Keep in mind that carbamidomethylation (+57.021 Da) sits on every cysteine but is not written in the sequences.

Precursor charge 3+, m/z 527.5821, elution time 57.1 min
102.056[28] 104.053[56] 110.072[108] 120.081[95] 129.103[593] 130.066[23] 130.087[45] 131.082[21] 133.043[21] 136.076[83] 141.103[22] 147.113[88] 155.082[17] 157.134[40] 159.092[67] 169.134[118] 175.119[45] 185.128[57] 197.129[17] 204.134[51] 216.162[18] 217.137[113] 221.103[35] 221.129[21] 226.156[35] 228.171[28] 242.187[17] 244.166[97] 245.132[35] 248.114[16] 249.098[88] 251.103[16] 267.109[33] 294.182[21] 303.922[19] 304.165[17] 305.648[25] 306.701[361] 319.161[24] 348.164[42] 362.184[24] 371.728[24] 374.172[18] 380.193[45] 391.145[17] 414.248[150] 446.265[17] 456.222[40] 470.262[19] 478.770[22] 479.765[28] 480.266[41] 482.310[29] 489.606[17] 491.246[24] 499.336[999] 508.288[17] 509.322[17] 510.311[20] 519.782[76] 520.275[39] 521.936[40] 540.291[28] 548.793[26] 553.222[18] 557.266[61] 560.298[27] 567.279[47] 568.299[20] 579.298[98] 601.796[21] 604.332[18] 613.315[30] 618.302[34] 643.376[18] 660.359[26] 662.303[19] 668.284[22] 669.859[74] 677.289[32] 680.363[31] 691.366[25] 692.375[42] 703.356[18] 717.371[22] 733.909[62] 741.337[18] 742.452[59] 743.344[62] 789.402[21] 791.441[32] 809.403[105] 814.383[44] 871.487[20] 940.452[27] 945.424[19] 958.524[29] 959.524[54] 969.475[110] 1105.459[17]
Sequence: VKFTCMAWTHDGK [0.99]
Modified residues: only the fixed ones | Molecular formula: C70H105N19O19S2 | Calculated monoisotopic mass: 1579.7276 Da | Error: -1.9 ppm | Intensity explained: 26% | Backbone bonds with an ion: 11 of 12 | Taxon: Mus musculus | Observed mass: 1579.724 Da
Annotated peaks: 104.05 M immonium; 110.07 H immonium; 120.08 F immonium; 129.10 y1-H2O; 130.09 y1-NH3; 133.04 C(cam) immonium; 147.11 y1; 159.09 W immonium; 204.13 y2; 228.17 b2; 319.16 y3; 456.22 y4; 557.27 y5; 618.30 b5-H2O; 668.28 y11-H2O++; 677.29 y11++; 741.34 y12++; 743.34 y6; 814.38 y7; 945.42 y8; 1105.46 y9

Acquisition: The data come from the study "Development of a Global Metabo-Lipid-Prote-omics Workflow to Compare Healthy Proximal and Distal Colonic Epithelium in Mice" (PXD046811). The sample was obtained from Mus musculus. Experimental condition: genotype: wild type; health: healthy. Protease: trypsin. Spectra were recorded on Q Exactive HF-X using HCD fragmentation.